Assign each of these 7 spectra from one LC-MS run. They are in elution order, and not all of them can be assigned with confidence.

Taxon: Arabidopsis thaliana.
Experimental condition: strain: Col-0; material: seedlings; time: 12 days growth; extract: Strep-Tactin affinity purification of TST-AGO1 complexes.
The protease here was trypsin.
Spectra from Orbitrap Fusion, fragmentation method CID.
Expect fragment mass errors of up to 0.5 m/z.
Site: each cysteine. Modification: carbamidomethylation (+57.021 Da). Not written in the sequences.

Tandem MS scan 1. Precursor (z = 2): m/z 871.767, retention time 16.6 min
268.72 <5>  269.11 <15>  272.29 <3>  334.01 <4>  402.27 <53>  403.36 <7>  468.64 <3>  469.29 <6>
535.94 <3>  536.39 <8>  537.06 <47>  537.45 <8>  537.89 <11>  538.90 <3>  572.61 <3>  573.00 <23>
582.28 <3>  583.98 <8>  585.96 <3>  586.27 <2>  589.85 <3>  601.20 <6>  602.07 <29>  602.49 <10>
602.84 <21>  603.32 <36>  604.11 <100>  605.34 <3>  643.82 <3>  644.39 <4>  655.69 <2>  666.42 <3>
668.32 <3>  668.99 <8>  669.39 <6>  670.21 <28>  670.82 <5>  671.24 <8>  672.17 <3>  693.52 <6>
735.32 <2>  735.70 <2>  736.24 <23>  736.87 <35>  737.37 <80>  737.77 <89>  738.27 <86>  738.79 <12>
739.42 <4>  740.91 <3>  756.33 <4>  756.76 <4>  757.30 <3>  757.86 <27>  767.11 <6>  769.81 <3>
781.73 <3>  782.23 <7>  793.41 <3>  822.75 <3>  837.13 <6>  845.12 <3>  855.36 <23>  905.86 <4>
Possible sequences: none found

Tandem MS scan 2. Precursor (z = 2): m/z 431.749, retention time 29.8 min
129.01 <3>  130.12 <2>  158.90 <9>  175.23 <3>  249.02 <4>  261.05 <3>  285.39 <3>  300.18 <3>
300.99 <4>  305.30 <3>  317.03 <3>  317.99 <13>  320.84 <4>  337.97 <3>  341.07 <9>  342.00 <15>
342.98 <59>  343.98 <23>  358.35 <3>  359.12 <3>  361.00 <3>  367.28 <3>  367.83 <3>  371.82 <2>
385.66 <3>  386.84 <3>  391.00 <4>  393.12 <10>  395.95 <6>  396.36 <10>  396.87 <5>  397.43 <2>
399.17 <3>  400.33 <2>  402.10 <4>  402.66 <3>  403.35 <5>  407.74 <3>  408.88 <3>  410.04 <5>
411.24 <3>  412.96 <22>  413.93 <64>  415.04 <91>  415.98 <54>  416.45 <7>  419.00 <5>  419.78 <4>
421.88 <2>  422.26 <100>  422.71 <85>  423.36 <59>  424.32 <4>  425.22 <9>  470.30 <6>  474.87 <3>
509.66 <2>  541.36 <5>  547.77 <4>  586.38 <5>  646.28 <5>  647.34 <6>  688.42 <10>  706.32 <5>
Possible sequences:
  RALEAFR	low
  ARIEAFR	very low
Annotation, assuming the first:
- parent-H2O^2+, 422.26
- y5^2+, 317.99
- y3, 393.12
- b6, 688.42
- b3, 341.07
- b4, 470.30
- y6, 706.32
- b5, 541.36
- a1, 129.01

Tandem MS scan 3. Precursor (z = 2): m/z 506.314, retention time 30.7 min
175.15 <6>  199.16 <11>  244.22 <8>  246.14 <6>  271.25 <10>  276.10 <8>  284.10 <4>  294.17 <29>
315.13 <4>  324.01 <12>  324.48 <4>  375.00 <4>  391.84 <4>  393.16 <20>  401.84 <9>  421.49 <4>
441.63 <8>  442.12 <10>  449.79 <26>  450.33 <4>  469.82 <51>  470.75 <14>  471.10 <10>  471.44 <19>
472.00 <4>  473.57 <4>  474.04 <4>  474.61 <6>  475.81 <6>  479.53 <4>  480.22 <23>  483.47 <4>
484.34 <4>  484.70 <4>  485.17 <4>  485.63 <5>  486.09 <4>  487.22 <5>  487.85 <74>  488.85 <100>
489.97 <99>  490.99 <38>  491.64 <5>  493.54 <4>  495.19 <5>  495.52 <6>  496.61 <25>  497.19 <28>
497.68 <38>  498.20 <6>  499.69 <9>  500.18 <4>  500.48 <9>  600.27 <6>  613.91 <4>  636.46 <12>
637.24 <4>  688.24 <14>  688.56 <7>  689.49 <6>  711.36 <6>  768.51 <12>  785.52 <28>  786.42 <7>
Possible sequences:
  ILGKENLPK	low
Annotation:
- parent-H2O^2+, 497.68
- y7, 785.52
- y8^2+, 449.79
- y4, 471.44
- b7, 768.51
- a2, 199.16
- b5^2+, 271.25
- y2, 244.22
- y7 M+1, 786.42
- y5, 600.27
- b3, 284.10

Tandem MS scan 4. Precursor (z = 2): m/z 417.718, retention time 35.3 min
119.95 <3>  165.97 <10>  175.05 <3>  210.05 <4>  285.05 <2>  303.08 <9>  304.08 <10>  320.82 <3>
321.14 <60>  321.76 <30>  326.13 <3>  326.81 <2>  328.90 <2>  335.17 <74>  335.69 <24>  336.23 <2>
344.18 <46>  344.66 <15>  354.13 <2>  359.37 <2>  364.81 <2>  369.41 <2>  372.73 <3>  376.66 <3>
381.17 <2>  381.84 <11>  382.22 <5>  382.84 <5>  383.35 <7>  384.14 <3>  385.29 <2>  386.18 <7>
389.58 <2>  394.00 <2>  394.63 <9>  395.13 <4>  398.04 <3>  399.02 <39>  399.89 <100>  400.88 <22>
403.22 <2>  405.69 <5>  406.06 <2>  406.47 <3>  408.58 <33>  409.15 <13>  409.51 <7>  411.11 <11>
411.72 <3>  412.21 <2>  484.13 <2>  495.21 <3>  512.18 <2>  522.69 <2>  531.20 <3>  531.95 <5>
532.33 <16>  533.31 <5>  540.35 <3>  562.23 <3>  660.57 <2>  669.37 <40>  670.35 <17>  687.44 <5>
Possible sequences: unassigned

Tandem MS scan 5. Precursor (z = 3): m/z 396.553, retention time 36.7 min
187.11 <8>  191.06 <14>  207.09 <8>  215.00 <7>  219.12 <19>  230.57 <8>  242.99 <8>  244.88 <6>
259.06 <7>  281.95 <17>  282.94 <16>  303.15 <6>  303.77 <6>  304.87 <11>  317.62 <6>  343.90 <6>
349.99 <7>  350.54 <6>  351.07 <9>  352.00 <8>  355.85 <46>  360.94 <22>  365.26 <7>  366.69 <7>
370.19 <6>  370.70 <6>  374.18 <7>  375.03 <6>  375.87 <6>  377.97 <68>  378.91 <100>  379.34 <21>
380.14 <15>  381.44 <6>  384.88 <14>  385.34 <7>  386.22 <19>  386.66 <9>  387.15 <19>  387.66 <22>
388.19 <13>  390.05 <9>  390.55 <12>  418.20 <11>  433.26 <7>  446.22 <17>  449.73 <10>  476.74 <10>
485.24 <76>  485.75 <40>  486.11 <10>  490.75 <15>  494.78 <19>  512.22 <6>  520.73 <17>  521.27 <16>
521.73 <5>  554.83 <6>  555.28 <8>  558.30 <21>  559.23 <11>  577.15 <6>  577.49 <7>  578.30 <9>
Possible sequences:
  FAATIESAHLK	moderate
Annotation:
- y9^2+, 485.24
- b7^2+, 360.94
- b2, 219.12
- y10^2+, 520.73
- a2, 191.06
- y8^2+, 449.73
- y5, 555.28

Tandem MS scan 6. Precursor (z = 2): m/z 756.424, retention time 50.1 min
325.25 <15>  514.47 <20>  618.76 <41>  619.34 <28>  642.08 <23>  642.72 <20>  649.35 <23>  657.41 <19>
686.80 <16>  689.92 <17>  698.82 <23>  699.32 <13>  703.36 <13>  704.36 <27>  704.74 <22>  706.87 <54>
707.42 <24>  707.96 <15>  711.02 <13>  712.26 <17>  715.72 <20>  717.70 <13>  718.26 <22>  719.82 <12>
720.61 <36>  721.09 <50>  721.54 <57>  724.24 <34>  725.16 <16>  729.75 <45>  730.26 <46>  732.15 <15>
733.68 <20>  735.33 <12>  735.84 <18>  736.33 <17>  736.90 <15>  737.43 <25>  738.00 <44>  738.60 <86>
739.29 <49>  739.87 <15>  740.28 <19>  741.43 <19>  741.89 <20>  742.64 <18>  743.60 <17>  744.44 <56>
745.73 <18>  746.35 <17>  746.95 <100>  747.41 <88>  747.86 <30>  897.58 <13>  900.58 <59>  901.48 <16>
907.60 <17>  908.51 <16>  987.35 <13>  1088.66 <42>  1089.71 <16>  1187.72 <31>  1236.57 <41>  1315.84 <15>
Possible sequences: unknown

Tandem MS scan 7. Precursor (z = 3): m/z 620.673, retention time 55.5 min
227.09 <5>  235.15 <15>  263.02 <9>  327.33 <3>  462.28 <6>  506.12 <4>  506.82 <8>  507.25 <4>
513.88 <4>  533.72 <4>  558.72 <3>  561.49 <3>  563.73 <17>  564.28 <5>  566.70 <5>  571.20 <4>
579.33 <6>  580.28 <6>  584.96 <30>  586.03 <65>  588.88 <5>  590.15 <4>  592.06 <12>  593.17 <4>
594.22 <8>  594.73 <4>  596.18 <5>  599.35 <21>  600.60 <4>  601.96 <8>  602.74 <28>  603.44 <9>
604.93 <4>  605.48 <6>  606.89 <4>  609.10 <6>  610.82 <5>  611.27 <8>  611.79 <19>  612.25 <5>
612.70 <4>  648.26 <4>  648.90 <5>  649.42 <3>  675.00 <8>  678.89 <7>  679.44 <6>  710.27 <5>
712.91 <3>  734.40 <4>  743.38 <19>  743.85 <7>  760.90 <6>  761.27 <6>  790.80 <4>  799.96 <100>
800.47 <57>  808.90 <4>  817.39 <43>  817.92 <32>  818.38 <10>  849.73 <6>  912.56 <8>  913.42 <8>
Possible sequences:
  IILTASGGAFRDWPVEK	high
Elemental formula: C86H134N22O24
Monoisotopic mass: 1858.9941 Da
Matched intensity: 19%
Cleavages seen: 6 of 16
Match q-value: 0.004
Annotation:
- y15^2+, 817.39
- y10^2+, 602.74
- b6, 599.35
- b14^2+, 743.38
- y7-NH3, 912.56
- y12^2+, 675.00
- y14^2+, 760.90
- b2, 227.09